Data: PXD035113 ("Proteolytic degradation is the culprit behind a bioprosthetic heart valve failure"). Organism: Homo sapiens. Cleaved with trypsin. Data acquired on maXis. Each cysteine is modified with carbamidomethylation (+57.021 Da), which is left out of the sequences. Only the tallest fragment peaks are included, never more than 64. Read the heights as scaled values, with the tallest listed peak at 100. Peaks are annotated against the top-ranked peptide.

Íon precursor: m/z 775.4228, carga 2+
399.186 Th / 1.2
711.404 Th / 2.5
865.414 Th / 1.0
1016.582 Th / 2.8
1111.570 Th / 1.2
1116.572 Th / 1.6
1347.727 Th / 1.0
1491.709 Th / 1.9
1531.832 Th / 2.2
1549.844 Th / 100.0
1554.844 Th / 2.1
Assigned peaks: y8 at 1016.58; parent at 1549.84
Rank 1: EFTRPEEIIFLR
Confidence in the match: 60%
Also possible: none in contention
Precursor neutral mass: 1548.831 Da